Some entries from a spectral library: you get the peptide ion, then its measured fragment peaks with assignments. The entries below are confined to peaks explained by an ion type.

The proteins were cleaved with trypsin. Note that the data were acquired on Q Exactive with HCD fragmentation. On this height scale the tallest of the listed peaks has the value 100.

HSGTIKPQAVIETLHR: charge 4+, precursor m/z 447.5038
938.537 9.57 (y8)
867.502 8.24 (y7)
768.434 27.45 (y6)
655.352 44.99 (y5)
637.336 16.43 (y5-H2O)
526.308 45.54 (y4)
510.284 26.27 (b10++)
501.774 12.63 (b10-NH3++)
478.242 9.65 (b5-H2O)
460.749 21.46 (b9++)
452.235 11.68 (b9-NH3++)
425.262 35.32 (y3)
416.720 8.29 (b8-NH3++)
396.225 16.42 (internal-PQAV)
383.167 14.47 (b4)
365.155 12.68 (b4-H2O)
319.174 9.34 (y5-H2O++)
312.177 46.52 (y2)
297.155 19.88 (internal-PQA)
295.151 9.38 (y2-NH3)
225.097 23.70 (b2)
213.133 8.49 (y3++)
175.119 60.17 (y1)
156.592 10.92 (y2++)
110.071 100.00 (imm. H)
Certainty: high, 99%

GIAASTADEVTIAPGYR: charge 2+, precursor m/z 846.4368
1450.697 14.47 (y14)
1379.681 37.82 (y13)
1292.649 30.57 (y12)
1191.594 42.33 (y11)
1120.562 55.66 (y10)
1005.534 27.59 (y9)
876.488 34.67 (y8)
777.427 61.33 (y7)
676.374 20.59 (y6)
563.292 88.62 (y5)
546.265 14.42 (y5-NH3)
492.255 100.00 (y4)
483.256 7.76 (b6-H2O)
475.227 23.47 (y4-NH3)
395.199 8.59 (y3)
313.187 15.31 (b4)
285.189 6.33 (a4)
242.149 71.58 (b3)
230.112 7.01 (internal-AAS)
201.123 6.85 (internal-VT)
175.119 37.01 (y1)
173.129 15.77 (internal-VT-CO)
171.113 52.49 (b2)
143.118 28.32 (a2)
143.082 9.84 (internal-AA)
136.076 16.60 (imm. Y)
Certainty: high, 99%

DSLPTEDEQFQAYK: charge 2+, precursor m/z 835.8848
1355.608 56.48 (y11)
1258.570 41.54 (y10)
1157.521 39.30 (y9)
1028.453 38.86 (y8)
913.442 27.96 (y7)
826.874 34.42 (prec-H2O++)
784.393 23.29 (y6)
678.308 100.00 (y11++)
656.337 24.76 (y5)
509.269 22.95 (y4)
381.212 26.89 (y3)
310.176 27.67 (y2)
298.139 26.60 (b3-H2O)
203.066 28.56 (b2)
147.113 32.95 (y1)
136.075 14.75 (imm. Y)
130.087 14.19 (y1-NH3)
129.102 19.26 (y1-H2O)
Certainty: high, 99%

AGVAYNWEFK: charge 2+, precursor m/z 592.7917
957.445 60.84 (y7)
886.406 55.03 (y6)
723.349 30.40 (y5)
609.302 24.10 (y4)
535.226 7.28 (internal-AYNW)
464.194 8.34 (internal-YNW)
430.170 15.69 (internal-NWE)
423.222 15.08 (y3)
405.212 20.17 (y3-H2O)
349.149 24.06 (internal-AYN)
316.129 12.16 (internal-WE)
301.129 17.71 (internal-NW)
299.171 16.09 (b4)
294.181 44.53 (y2)
278.114 16.17 (internal-YN)
276.169 5.93 (y2-H2O)
273.134 8.59 (internal-NW-CO)
271.176 8.81 (a4)
228.134 100.00 (b3)
200.139 20.28 (a3)
171.113 11.19 (internal-VA)
159.091 21.01 (imm. W)
157.097 13.84 (internal-GV)
147.112 24.40 (y1)
143.118 19.29 (internal-VA-CO)
136.076 52.73 (imm. Y)
130.087 15.71 (y1-NH3)
129.102 52.20 (y1-H2O)
129.066 14.98 (b2)
120.081 29.32 (imm. F)
Certainty: high, 99%